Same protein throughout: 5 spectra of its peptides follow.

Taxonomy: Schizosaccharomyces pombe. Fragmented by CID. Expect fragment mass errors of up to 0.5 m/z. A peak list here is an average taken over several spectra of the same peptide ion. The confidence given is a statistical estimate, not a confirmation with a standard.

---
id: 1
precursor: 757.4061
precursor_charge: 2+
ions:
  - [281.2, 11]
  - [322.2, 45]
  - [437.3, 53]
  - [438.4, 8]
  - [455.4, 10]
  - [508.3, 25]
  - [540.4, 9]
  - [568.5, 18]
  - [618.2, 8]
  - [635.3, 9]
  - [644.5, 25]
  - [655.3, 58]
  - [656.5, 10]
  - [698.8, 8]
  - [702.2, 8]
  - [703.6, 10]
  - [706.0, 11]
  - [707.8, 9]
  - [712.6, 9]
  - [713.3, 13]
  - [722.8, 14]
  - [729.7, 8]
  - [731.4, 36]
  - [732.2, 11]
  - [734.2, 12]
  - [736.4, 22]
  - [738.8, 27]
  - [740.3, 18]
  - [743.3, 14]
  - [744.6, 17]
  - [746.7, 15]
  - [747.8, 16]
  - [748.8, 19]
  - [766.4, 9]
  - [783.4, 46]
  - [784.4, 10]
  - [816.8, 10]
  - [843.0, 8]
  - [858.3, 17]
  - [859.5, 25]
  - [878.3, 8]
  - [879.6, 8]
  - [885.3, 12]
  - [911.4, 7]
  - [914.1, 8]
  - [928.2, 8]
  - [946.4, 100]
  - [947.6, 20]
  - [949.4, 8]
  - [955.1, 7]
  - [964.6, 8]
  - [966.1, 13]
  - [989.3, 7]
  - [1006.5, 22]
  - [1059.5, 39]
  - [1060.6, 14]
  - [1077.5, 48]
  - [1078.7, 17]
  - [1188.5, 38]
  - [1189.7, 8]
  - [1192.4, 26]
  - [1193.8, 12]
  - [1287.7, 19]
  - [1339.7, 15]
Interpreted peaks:
322.2	y2+
508.3	y4+
655.3	y5+
783.4	y6+
946.4	y7+
1059.5	y8+
1188.5	y9+
1287.7	y10+
644.5	y10++
455.4	b4+
568.5	b5+
731.4	b6+
859.5	b7+
1006.5	b8+
1077.5	b9+
1339.7	b11+
540.4	a5+
437.3	b4-H2O+ or y3+
784.4	y6+ isotope
947.6	y7+ isotope
1078.7	b9+ isotope
1189.7	y9+ isotope
ID: LLVELYQFADFR (0.99)

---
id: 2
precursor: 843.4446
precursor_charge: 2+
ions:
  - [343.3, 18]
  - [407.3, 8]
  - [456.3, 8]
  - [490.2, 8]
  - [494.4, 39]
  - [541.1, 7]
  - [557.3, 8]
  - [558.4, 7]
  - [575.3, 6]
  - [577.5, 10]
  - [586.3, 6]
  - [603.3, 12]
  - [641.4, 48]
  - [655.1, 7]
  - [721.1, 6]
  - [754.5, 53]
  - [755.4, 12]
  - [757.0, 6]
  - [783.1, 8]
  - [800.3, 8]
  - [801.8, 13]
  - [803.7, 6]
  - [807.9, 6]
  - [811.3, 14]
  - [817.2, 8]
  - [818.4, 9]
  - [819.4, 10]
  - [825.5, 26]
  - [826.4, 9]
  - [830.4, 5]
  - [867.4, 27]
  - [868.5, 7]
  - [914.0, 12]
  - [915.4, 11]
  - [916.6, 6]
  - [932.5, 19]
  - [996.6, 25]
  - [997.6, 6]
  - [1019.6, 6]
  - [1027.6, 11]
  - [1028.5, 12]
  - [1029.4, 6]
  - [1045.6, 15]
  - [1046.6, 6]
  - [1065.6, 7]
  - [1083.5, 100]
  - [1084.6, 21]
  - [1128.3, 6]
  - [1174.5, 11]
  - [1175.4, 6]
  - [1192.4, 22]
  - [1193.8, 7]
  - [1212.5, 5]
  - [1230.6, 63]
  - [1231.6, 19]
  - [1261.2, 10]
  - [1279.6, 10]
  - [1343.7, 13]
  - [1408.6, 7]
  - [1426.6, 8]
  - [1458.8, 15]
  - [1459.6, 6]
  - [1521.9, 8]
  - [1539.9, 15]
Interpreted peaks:
407.3	y3+
494.4	y4+
641.4	y5+
754.5	y6+
867.4	y7+
996.6	y8+
1083.5	y9+
1230.6	y10+
1343.7	y11+
1458.8	y12+
343.3	b3+
456.3	b4+
603.3	b5+
819.4	b7+
932.5	b8+
1045.6	b9+
1192.4	b10+
1279.6	b11+
1426.6	b12+
1539.9	b13+
1065.6	y9-H2O+
721.1	y12-H2O++
586.3	b5-NH3+
915.4	b8-NH3+
1027.6	b9-H2O+
1028.5	b9-NH3+
1174.5	b10-H2O+
1408.6	b12-H2O+
1521.9	b13-H2O+
575.3	a5+
755.4	y6+ isotope
868.5	y7+ isotope
916.6	b8-NH3+ isotope
997.6	y8+ isotope
1029.4	b9-NH3+ isotope
1046.6	b9+ isotope
1084.6	y9+ isotope
1175.4	b10-H2O+ isotope
1231.6	y10+ isotope
ID: INDLFSEILM(ox)SFLK (0.99)

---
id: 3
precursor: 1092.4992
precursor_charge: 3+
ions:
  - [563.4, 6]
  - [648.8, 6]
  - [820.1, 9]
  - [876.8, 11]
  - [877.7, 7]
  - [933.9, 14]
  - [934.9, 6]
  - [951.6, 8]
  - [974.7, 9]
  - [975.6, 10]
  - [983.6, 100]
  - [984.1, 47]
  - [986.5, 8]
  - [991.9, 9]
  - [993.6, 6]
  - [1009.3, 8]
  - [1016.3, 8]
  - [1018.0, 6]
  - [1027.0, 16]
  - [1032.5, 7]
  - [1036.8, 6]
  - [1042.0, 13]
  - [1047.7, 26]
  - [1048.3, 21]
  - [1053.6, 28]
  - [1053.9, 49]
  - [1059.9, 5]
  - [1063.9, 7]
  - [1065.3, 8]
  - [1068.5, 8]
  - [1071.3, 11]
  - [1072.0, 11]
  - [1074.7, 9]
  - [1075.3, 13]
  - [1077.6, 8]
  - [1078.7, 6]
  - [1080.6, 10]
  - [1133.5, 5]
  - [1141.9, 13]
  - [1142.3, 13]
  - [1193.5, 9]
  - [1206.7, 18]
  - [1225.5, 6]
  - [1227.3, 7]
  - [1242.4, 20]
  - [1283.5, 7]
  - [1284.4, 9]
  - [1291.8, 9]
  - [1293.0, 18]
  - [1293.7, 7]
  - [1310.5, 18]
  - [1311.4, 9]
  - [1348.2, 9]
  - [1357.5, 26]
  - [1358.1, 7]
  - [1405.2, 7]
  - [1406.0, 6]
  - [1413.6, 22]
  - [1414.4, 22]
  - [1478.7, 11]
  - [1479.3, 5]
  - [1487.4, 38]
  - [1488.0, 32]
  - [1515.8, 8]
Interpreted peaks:
563.4	y5+
993.6	y9+
1310.5	y12+
1225.5	b10+
648.8	b11++
820.1	b15++
876.8	b16++
933.9	b17++
983.6	b18++
1027.0	b19++
1077.6	b20++
1141.9	b21++
1206.7	b22++
1242.4	b23++
1293.0	b24++
1357.5	b25++
1413.6	b26++
1487.4	b27++
991.9	b27+++
1515.8	b28++
1053.9	b29+++
974.7	b18-H2O++
1018.0	b19-H2O++
1068.5	b20-H2O++
1348.2	b25-H2O++
1311.4	y12+ isotope
ID: LFDSLHEHVM(ox)APSSANNVSTEEATELM(ox)GQV (0.99)

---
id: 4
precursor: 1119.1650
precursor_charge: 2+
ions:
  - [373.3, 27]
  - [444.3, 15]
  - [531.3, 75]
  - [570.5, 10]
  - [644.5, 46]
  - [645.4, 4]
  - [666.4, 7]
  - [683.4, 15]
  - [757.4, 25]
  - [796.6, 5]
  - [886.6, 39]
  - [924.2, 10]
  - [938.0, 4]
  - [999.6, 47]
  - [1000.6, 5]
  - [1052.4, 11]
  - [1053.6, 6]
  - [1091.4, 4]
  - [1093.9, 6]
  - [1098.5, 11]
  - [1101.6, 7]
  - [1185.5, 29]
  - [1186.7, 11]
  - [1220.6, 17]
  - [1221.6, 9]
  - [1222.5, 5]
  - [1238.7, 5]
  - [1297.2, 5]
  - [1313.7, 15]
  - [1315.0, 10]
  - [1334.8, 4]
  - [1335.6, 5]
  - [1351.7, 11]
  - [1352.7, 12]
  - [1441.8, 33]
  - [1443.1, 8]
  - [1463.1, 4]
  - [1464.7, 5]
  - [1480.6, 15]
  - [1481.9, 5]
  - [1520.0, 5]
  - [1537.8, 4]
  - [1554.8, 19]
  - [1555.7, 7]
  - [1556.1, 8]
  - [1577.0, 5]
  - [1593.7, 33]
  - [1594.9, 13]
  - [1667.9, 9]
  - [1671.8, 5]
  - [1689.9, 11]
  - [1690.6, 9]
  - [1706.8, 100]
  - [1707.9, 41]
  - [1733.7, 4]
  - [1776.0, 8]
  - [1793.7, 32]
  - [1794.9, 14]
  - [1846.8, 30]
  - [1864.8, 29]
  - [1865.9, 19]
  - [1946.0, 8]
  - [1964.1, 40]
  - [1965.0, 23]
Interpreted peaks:
373.3	y3+
444.3	y4+
531.3	y5+
644.5	y6+
757.4	y7+
886.6	y8+
999.6	y9+
1098.5	y10+
1185.5	y11+
1313.7	y12+
1441.8	y13+
1554.8	y14+
1667.9	y15+
570.5	b5+
683.4	b6+
796.6	b7+
924.2	b8+
1052.4	b9+
1238.7	b11+
1351.7	b12+
1480.6	b13+
1593.7	b14+
1706.8	b15+
1793.7	b16+
1864.8	b17+
1964.1	b18+
1537.8	y14-NH3+
666.4	b6-NH3+
1220.6	b11-H2O+
1334.8	b12-NH3+
1577.0	b14-NH3+
1689.9	b15-NH3+
1776.0	b16-H2O+
1946.0	b18-H2O+
645.4	y6+ isotope
1000.6	y9+ isotope
1053.6	b9+ isotope
1186.7	y11+ isotope
1352.7	b12+ isotope
1555.7	y14+ isotope
1707.9	b15+ isotope
1865.9	b17+ isotope
1965.0	b18+ isotope
ID: NITQLIIQQSVLEIISAVVR (0.99)

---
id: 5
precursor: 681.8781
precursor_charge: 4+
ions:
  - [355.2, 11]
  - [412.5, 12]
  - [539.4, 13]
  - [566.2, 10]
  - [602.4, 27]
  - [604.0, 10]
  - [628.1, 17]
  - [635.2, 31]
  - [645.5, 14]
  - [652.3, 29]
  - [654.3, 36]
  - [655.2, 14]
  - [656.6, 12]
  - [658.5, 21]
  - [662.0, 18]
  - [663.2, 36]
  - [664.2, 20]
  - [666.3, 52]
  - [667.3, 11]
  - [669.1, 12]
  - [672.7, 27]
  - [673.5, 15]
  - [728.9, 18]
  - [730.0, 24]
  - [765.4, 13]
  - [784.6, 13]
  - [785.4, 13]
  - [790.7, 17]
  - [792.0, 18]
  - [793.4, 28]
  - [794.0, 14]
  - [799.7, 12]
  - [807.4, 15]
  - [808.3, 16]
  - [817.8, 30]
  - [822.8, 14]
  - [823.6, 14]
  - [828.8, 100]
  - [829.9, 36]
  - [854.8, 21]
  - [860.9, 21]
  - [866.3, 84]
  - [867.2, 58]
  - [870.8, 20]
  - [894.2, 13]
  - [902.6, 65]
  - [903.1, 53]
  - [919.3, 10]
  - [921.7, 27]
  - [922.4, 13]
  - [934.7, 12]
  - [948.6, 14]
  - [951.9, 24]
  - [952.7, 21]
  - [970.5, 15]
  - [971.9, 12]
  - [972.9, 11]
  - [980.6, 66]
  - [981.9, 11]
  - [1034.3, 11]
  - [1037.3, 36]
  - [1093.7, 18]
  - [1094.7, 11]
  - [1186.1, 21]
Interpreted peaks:
658.5	y5+
604.0	y10++
728.9	y12++
793.4	y13++
902.6	y15++
951.9	y16++
980.6	y17++
654.3	y17+++
1037.3	y18++
1093.7	y19++
866.3	y23+++
355.2	b3+
539.4	b5+
765.4	b7+
921.7	b9+
1034.3	b19++
635.2	b12++ or y16+++
828.8	y14++ or y22+++
ID: KIIALIIGVFAELHNSM(ox)AEFVHQK (0.99)

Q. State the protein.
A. General negative regulator of transcription subunit 1 (not1, P87112).